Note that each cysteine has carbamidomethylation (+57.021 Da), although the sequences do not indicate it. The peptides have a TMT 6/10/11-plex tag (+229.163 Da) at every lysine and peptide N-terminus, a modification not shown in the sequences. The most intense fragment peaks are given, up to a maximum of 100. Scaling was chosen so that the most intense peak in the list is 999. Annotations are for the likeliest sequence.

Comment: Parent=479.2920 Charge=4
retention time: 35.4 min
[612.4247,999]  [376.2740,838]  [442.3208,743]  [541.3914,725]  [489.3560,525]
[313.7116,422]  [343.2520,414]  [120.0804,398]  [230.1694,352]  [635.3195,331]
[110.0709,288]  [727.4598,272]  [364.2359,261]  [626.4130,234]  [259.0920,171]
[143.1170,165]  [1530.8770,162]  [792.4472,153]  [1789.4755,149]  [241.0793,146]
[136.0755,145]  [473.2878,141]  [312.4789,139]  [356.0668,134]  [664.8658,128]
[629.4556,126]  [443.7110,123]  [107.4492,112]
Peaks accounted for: Imm-H (110.07), Imm-F (120.08), whole tag (230.17), EE-H2O internal (241.08), EE internal (259.09), y3^2 (313.71), b1 (343.25), y4^2 (364.24), y1 (376.27), b2 (442.32), y6^2 (473.29), y2 (489.36), b3 (541.39), b4 (612.42), y3 (626.41), y4 (727.46)
Proposed sequence: LVVAVEEAFTHIK
Match probability: 99%
Modifications: only the fixed ones
Molecular formula: C84[13C]8H150N18[15N]2O23
Precursor mass error: -0.1 ppm
Share of listed intensity explained: 79%
Order not fixed by the main ion series: V5-E7, A8-F9

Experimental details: The sample was prepared from Gallus gallus. Conditions of this sample: strain: specific-pathogen-free chicken; material: bursa of Fabricius; fraction: 8. Proteins were digested with trypsin. The mass spectrometer used was Q Exactive Plus, with HCD as the fragmentation method.